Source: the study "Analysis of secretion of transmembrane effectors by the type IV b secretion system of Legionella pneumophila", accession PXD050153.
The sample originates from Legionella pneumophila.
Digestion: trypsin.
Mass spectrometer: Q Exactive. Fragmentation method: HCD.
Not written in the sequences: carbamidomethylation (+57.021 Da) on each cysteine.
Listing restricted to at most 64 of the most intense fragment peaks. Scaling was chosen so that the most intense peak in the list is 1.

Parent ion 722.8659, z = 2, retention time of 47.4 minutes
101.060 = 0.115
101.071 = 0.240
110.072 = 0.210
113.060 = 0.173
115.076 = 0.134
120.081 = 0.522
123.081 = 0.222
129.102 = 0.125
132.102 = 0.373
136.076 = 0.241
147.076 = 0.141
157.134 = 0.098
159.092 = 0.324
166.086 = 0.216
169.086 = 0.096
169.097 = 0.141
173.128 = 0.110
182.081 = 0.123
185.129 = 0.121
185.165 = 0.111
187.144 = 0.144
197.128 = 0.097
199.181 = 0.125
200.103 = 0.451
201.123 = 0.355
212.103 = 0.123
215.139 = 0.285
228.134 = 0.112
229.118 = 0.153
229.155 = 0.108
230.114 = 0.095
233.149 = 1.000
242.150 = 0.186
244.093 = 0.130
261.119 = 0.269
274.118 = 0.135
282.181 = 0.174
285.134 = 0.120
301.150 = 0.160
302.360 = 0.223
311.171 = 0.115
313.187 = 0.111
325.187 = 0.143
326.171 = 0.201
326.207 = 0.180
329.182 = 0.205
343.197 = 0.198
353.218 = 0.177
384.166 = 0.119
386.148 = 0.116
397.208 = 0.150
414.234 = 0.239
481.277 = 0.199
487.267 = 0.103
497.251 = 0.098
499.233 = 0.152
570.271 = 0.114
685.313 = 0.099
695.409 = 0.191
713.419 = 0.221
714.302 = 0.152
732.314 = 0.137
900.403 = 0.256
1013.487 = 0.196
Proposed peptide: AGLSWGCPAIAQTL
Reliability: 99%
Calculated monoisotopic mass: 1443.7180 Da
Explained intensity: 44%
Residues the ladder does not order: A1-L3, W5-C7, P8-A9, A11-Q12
Annotation:
  233.15 y2
  132.10 y1
  159.09 imm(W)
  215.14 y2-H2O
  900.40 b9
  101.07 a2
  414.23 y4-H2O
  713.42 y7
  329.18 b4
  481.28 PAIAQ internal
  343.20 y3-H2O
  1013.49 b10
  695.41 y7-H2O
  242.15 b3
  353.22 PAIA internal
  282.18 PAI internal
  301.15 AQT internal
  714.30 b7-H2O
  732.31 b7
  386.15 GCPA internal
  311.17 b4-H2O
  313.19 IAQ internal
  497.25 b5-H2O